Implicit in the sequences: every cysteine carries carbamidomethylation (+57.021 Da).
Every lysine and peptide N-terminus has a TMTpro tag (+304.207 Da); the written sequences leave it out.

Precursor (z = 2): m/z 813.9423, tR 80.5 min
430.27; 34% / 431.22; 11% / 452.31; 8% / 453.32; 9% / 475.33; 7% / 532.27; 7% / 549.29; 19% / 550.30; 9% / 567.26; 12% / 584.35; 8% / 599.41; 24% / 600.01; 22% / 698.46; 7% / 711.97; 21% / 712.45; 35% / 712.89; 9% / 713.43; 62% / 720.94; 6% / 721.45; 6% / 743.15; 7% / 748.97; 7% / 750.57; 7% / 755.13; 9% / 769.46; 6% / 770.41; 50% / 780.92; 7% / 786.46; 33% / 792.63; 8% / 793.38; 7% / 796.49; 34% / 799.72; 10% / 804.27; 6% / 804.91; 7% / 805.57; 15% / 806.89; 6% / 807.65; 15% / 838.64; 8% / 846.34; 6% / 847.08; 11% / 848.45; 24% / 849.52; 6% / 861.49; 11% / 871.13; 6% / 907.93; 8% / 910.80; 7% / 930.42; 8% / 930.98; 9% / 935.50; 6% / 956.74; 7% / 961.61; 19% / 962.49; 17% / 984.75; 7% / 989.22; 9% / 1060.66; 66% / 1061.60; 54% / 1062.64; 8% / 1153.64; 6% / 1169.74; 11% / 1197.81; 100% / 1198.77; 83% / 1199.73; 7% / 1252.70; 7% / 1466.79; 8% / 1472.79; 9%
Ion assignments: 430.27: y3+ +PQW, 567.26: y4+ +H, 935.50: y8+, 475.33: b2+ +AV, 848.45: b6+, 961.61: b7+ +L, 1060.66: b8+ +V, 1197.81: b9+ +H, 599.41: b9++, 711.97: b11++ +PQ, 549.29: y4-H2O+, 861.49: y7-NH3+, 721.45: a5+, 1169.74: a9+, 804.91: parent-H2O++, 431.22: y3+ 13C, 849.52: b6+ 13C, 1061.60: b8+ 13C, 1198.77: b9+ 13C
Best candidate: AVCGGVLVHPQW [firm, 99%]
Molecular formula: C68[13C]7H116N18[15N]2O18S
Precursor mass error: +1.7 ppm
Intensity explained: 48%
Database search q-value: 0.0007
Observed mass: 1625.870 Da
Cleavage: one end was not made by the enzyme
Stretches of unproven order: A1-V2, C3-G4, G5-V6, P10-Q11

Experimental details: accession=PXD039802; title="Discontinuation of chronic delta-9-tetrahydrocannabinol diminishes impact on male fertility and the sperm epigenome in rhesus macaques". Material from Macaca mulatta was analysed. Conditions of this sample: run type: fraction series; material: seminal fluid; mixed conditions: pre-THC, moderate THC, heavy THC and post-discontinuation samples plus pooled reference. The sample was digested using trypsin. MS used: Orbitrap Fusion. Fragment m/z values are accurate only to about 0.5.